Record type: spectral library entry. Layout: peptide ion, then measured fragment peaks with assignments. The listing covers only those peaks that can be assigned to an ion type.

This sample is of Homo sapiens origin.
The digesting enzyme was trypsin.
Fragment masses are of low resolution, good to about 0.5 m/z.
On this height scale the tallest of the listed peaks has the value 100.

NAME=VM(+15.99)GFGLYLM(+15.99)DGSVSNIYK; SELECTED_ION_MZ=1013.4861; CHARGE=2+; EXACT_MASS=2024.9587
# mass/charge	norm. int. %	ion
423.2	12	y(3)+
621.2	19	b(6)+
624.2	44	y(5)+
723.4	16	y(6)+
766.3	12	b(7)-H2O+
784.2	25	b(7)+
810.4	7	y(7)+
867.4	38	y(8)+
879.4	10	b(8)-H2O+
890.5	38	y(16)++
897.5	21	b(8)+
963.9	10	y(17)++
982.4	45	y(9)+
983.6	25	y(9)+ M+1
1129.5	52	y(10)+
1130.4	14	y(10)+ M+1
1159.4	21	b(10)+
1160.6	7	b(10)+ M+1
1242.5	69	y(11)+
1243.5	44	y(11)+ M+1
1285.5	10	b(12)-H2O+
1286.4	6	b(12)-H2O+ M+1
1384.6	11	b(13)-H2O+
1402.4	8	b(13)+
1405.6	100	y(12)+
1406.6	46	y(12)+ M+1
1471.6	8	b(14)-H2O+
1518.8	12	y(13)+
1519.7	13	y(13)+ M+1
1575.7	43	y(14)+
1576.6	22	y(14)+ M+1
1699.6	7	b(16)-NH3+
1716.6	15	b(16)+
1717.7	14	b(16)+ M+1
1779.7	11	y(16)+
$$$$
How sure: 0.99

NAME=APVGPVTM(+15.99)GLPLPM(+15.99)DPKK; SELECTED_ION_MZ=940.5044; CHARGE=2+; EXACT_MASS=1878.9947
# mass/charge	norm. int. %	ion
372.3	40	y(3)+
521.3	14	b(6)+
731.3	55	y(6)+
732.4	14	y(6)+ M+1
807.1	100	y(15)++
922.5	53	b(10)-NH3+
1111.7	27	y(10)+
1112.6	10	y(10)+ M+1
1149.6	26	b(12)+
1150.7	8	b(12)+ M+1
1258.7	12	y(11)+
1359.6	13	y(12)+
1360.7	7	y(12)+ M+1
1508.6	56	b(15)+
1509.7	23	b(15)+ M+1
$$$$
How sure: 0.99

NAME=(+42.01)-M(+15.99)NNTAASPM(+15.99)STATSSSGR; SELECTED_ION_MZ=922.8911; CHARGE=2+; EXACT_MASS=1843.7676
# mass/charge	norm. int. %	ion
519.2	13	b(4)+
572.0	18	b(5)-H2O+
590.2	20	b(5)+
594.4	11	y(6)+
643.1	9	b(6)-H2O+
644.1	11	b(6)-NH3+
661.2	22	b(6)+
662.0	4	b(6)+ M+1
730.3	12	b(7)-H2O+
748.1	15	b(7)+
828.5	13	y(17)++ or b(8)-NH3+
914.2	10	precursor-H2O++
1097.5	48	y(11)+
1098.4	16	y(11)+ M+1
1167.5	9	y(12)-NH3+
1184.4	100	y(12)+
1185.4	44	y(12)+ M+1
1233.5	7	b(12)-H2O+
1237.4	4	y(13)-H2O+
1238.5	9	y(13)-NH3+
1255.4	29	y(13)+
1256.5	12	y(13)+ M+1
1326.4	18	y(14)+
1439.4	7	b(14)+
1526.6	6	b(15)+
$$$$
How sure: 0.99

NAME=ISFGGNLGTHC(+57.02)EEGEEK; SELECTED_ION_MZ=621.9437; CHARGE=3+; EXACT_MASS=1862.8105
# mass/charge	norm. int. %	ion
201.0	3	b(2)+
330.2	2	b(3)-H2O+
440.8	4	y(7)++
509.3	8	y(8)++
555.4	21	y(15)+++
591.5	24	y(5)+
730.6	11	b(14)++ or y(13)++
759.0	36	y(14)++
832.5	100	y(15)++
876.1	42	y(16)++
$$$$
How sure: 0.99